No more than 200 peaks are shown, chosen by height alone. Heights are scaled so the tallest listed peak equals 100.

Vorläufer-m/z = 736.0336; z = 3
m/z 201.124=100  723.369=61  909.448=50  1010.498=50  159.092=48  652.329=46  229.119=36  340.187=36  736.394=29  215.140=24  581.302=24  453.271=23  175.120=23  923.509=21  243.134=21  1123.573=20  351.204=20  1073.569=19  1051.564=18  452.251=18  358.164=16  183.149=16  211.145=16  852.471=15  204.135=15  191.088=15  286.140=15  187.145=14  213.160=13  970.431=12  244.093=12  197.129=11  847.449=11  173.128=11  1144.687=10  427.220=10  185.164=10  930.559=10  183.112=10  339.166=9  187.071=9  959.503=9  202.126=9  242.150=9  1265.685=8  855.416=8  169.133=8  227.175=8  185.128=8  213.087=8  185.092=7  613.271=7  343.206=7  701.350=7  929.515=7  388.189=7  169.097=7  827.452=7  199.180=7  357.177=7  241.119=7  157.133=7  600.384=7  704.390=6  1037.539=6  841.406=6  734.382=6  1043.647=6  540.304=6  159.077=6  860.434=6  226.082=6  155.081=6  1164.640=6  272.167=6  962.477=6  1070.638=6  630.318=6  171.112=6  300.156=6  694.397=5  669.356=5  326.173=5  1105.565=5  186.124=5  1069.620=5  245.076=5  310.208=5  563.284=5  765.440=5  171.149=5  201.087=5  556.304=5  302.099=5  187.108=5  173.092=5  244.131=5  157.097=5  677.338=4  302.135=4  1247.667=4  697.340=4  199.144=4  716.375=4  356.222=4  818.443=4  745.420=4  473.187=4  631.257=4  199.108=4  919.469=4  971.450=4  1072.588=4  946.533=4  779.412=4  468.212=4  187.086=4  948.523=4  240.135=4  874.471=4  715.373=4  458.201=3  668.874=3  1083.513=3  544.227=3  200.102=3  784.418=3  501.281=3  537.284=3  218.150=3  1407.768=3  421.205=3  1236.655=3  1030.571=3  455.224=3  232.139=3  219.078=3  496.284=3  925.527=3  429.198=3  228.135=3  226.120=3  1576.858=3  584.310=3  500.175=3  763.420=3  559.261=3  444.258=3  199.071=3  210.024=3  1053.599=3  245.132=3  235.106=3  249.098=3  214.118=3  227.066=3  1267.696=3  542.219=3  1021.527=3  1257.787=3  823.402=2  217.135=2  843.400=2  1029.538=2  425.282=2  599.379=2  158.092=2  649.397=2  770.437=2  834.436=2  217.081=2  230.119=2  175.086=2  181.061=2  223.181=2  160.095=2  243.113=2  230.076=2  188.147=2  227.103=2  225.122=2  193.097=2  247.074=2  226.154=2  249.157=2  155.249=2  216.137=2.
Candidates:
1) DLEDASPLEILTWAAETFGK: 99%
Modified residues: none
Monoisotopic mass: 2205.0841 Da
Explained intensity: 54%
Bonds covered: 16 of 19
Organism: Streptomyces rimosus
What each peak is:
157.097  int. SP-CO
159.077  int. AS
159.092  immonium W
160.095  immonium W isotope
173.092  int. AE-CO
183.149  int. PL-CO
185.092  int. SP
186.124  y_2-H2O
187.071  int. DA
187.108  y_2-NH3
187.145  int. LT-CO
188.147  int. LT-CO isotope
197.129  int. LT-H2O
199.180  int. IL-CO
201.087  int. AE
201.124  a_2
202.126  a_2 isotope
204.135  y_2
211.145  int. PL
215.140  int. LT
217.081  int. ED-CO
225.122  int. LE-H2O
227.066  int. ED-H2O
227.175  int. IL
229.119  b_2
230.119  b_2 isotope
243.134  int. LE
245.076  int. ED
302.135  int. AET
340.187  int. PLE
351.204  y_3
356.222  int. LEI
358.164  b_3
427.220  int. SPLE
429.198  int. LEDA
452.251  y_4
453.271  int. PLEI
455.224  y_8++
458.201  int. WAAE
473.187  b_4
544.227  b_5
563.284  y_5-H2O
581.302  y_5
631.257  b_6
652.329  y_6
723.369  y_7
779.412  y_14-H2O++
841.406  b_8
909.448  y_8
970.431  b_9
1010.498  y_9
1037.539  y_19-NH3++
1083.513  b_10
1105.565  y_10-H2O
1123.573  y_10
1236.655  y_11

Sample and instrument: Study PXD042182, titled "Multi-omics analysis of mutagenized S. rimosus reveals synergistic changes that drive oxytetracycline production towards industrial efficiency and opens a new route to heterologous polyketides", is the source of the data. Origin (species): Streptomyces rimosus subsp. rimosus. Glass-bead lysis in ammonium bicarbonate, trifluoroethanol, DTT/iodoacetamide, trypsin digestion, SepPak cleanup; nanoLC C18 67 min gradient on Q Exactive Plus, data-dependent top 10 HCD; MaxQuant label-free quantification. Recorded for this sample: material: cells. Digestion protease: trypsin. Fragment m/z values are singly charged equivalents where a charge could be assigned, and as recorded otherwise.